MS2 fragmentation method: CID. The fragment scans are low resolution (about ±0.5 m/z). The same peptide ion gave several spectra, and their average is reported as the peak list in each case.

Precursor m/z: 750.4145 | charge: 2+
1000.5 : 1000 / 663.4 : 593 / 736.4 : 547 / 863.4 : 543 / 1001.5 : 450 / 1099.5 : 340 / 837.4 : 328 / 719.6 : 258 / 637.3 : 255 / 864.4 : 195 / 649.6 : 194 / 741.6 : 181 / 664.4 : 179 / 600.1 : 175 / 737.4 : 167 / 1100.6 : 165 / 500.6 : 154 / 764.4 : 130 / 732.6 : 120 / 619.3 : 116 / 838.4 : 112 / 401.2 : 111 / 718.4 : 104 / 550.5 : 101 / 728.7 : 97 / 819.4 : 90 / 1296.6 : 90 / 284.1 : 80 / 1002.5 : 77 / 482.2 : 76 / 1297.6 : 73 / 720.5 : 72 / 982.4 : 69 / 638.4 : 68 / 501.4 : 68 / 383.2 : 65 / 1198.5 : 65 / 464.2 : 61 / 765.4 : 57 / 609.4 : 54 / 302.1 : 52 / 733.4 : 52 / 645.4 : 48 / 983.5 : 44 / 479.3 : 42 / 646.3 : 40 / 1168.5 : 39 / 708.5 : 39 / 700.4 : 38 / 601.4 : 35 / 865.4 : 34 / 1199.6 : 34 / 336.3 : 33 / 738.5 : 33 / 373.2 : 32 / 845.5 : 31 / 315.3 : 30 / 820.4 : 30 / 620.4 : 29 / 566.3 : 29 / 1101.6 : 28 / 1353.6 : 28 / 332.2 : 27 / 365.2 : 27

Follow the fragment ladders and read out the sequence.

Given a precursor m/z of 750.4145 and a charge of 2+, the neutral mass equals 1498.814 Da.

y ladder (C-terminus first), start = water + proton (19.018):
y 332.2: +313.2 = a stretch of undetermined residues
y 479.3: +147.1 = F
y 566.3: +87.0 = S
y 663.4: +97.1 = P
y 764.4: +101.0 = T
y 863.4: +99.0 = V
y 1000.5: +137.1 = H
y 1099.5: +99.0 = V
What remains between the final y ion and the whole peptide (MH+)? 400.3 = a stretch of undetermined residues

b series read N-terminus first; origin at a proton (1.007):
b 302.1: +301.1 = a gap, perhaps D + W
b 401.2: +99.1 = V
b 637.3: +236.1 = a gap, perhaps H + V
b 736.4: +99.1 = V
b 837.4: +101.0 = T
b 1168.5: +331.1 = a stretch of undetermined residues
b 1296.6: +128.1 = K/Q
b 1353.6: +57.0 = G
From the last b ion to the whole peptide (MH+, less water): 128.2 = K/Q

Combined: [gap 301.1]VVHVTPSF(K/Q)G(K/Q). These steps give only the mass of each gap.

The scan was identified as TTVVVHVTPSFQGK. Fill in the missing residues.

301.1 = TTV (calculated 301.164)
The peptide's calculated mass is 1498.814 Da.

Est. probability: 0.99
Interpreted peaks:
332.2,y3
479.3,y4
566.3,y5
663.4,y6
764.4,y7
863.4,y8
1000.5,y9
500.6,y9^2
1099.5,y10
550.5,y10^2
600.1,y11^2
649.6,y12^2
302.1,b3
401.2,b4
637.3,b6
736.4,b7
837.4,b8
1168.5,b11
1296.6,b12
1353.6,b13
645.4,y6-H2O
845.5,y8-H2O
982.4,y9-H2O
284.1,b3-H2O
383.2,b4-H2O
482.2,b5-H2O
619.3,b6-H2O
718.4,b7-H2O
819.4,b8-H2O
373.2,a4
609.4,a6
708.5,a7
741.6,precursor-H2O^2
620.4,b6-H2O+i
638.4,b6+i
664.4,y6+i
737.4,b7+i
765.4,y7+i
820.4,b8-H2O+i
838.4,b8+i
864.4,y8+i
1001.5,y9+i
1100.6,y10+i